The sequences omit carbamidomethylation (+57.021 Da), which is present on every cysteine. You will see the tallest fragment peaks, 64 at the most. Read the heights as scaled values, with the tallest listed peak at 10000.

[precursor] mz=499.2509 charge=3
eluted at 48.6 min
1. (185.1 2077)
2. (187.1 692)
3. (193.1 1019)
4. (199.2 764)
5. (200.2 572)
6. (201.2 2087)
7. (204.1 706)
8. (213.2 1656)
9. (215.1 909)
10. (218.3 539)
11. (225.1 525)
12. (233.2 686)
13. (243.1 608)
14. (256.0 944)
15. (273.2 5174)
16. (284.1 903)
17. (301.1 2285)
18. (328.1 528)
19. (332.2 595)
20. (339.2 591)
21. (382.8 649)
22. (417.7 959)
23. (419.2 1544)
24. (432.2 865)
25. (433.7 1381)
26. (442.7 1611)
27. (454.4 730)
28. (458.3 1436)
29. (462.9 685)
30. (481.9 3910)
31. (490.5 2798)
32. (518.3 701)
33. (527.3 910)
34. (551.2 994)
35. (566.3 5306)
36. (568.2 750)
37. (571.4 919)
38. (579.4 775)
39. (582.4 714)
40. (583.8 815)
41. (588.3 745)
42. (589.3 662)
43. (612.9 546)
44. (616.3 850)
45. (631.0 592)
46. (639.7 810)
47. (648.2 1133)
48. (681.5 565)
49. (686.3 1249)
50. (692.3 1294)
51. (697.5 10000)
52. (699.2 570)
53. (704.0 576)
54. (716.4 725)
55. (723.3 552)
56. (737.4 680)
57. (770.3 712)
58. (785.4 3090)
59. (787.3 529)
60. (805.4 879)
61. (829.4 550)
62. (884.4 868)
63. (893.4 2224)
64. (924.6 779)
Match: AEELENELNHLGK (very likely)
Calculated monoisotopic mass: 1494.7314 Da; Error: -0.4 ppm; Intensity explained: 14%; Backbone bonds with an ion: 8 of 12; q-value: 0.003; Source protein: Girdin (Ccdc88a, Q5SNZ0); Observed mass: 1494.731 Da
Matched peaks: 204.1 y2, 568.2 y5, 681.5 y6, 924.6 y8, 462.9 y8++, 527.3 y9++, 583.8 y10++, 648.2 y11++, 201.2 b2, 686.3 b6, 187.1 y2-NH3, 551.2 y5-NH3

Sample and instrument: Taxon: Mus musculus. Sample details: material: oncogene-expressing (E1A, HRas G12V) mouse embryonic fibroblasts; genotype: control shRNA (Renilla); medium: DMEM with 10% FBS. The proteins were cleaved with trypsin. Peptides were fragmented with HCD and the spectra were recorded on Orbitrap Eclipse. Low-resolution MS/MS; allow 0.5 m/z on fragment masses.